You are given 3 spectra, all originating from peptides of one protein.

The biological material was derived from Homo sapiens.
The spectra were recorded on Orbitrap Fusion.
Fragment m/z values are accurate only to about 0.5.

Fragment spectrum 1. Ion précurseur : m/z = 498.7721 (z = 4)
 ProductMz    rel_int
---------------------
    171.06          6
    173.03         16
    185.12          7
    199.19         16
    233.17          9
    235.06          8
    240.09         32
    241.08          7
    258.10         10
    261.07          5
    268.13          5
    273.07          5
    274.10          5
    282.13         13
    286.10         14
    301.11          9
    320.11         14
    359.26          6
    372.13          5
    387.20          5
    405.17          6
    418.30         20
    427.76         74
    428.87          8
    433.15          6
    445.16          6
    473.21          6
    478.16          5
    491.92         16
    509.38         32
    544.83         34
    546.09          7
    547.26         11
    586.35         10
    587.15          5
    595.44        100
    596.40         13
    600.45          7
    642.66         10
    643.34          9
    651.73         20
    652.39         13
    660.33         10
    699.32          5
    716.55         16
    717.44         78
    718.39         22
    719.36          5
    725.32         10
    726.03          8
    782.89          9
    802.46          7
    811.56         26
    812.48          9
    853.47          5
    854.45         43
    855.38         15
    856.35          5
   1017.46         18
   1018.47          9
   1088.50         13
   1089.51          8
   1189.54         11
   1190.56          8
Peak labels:
y10^2 595.44
y6 717.44
y7^2 427.76
y7 854.45
y9^2 544.83
b3-H2O 240.09
y8^2 509.38
y14^2 811.56
y6 13C 718.39
y3 418.30
y11^2 651.73
y8 1017.46
y12-H2O^2 716.55
y7 13C 855.38
y2 282.13
y9 1088.50
y4 547.26
y10 1189.54
y5 660.33
b3 258.10
y12^2 725.32
y10-H2O^2 586.35
y8 13C 1018.47
y13^2 782.89
y9 13C 1089.51
y10 13C 1190.56
y14-H2O^2 802.46
y1 185.12
y6^2 359.26
y4^2 274.10
y6-H2O 699.32
Proposed peptides:
* GSLLGDFLTAYHGLEK(+8.01)PR(+10.01): secure

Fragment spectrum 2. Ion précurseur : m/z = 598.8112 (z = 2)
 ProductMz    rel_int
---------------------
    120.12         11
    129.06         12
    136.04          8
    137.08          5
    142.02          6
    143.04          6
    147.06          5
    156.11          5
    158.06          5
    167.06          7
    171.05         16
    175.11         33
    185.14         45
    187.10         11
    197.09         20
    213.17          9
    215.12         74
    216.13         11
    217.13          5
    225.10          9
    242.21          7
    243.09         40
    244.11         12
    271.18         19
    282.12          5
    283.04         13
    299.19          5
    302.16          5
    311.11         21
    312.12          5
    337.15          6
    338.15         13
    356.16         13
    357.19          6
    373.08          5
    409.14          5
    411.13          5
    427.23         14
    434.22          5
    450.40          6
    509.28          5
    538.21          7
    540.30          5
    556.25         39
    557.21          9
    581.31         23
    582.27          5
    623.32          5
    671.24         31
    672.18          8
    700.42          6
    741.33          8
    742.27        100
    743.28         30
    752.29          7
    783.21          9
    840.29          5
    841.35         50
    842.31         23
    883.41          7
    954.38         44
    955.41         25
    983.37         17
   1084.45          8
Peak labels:
y6 742.27
a2 215.12
y7 841.35
y1 185.14
y8 954.38
b2 243.09
y4 556.25
y5 671.24
y6 13C 743.28
y8 13C 955.41
y7 13C 842.31
y3 427.23
b3 356.16
b3-H2O 338.15
b2-H2O 225.10
y4 13C 557.21
y5 13C 672.18
b7-H2O 752.29
y1-H2O 167.06
y4-H2O 538.21
b6-H2O 623.32
y2 299.19
b5-NH3 509.28
y3-H2O 409.14
y2-NH3 282.12
Proposed peptides:
* EILVADEQNR(+10.01): secure

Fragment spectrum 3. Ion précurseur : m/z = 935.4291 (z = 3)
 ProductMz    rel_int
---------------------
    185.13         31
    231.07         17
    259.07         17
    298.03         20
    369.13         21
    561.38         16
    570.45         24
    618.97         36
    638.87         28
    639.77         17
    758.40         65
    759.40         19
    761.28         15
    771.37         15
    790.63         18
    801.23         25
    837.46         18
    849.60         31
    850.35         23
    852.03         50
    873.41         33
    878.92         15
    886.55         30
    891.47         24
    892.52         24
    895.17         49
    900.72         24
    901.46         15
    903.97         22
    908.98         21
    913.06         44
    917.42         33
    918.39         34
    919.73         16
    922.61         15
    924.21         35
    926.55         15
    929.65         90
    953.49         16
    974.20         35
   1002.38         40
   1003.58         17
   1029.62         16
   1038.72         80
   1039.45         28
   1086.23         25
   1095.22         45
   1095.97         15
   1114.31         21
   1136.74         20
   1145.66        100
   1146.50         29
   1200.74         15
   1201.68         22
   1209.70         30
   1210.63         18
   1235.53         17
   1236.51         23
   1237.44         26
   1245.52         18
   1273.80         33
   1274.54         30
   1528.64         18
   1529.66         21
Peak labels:
y20^2 1145.66
prec-H2O^3 929.65
y18^2 1038.72
y7 758.40
y15^2 852.03
y19^2 1095.22
y9 1002.38
y11^2 618.97
y17^2 974.20
y8 873.41
y23^2 1273.80
y23^3 849.60
y1 185.13
y21^2 1209.70
y19-H2O^2 1086.23
y24^3 892.52
y10^2 570.45
y11 1236.51
b4-H2O 369.13
y20-H2O^2 1136.74
b3-H2O 298.03
y7 13C 759.40
y22^2 1245.52
b2 259.07
a2 231.07
y18-H2O^2 1029.62
y21-H2O^2 1200.74
Proposed peptides:
* EEGAQTLEEDR(+10.01)AQTPHEDGGPQPHR(+10.01): secure

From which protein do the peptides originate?
E3 ubiquitin-protein ligase TRIM56 (TRIM56, Q9BRZ2).

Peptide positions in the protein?
EEGAQTLEEDRAQTPHEDGGPQPHR (429-453), EILVADEQNR (520-529), GSLLGDFLTAYHGLEKPR (709-726).

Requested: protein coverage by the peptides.
53 of 755 residues, which is 7%.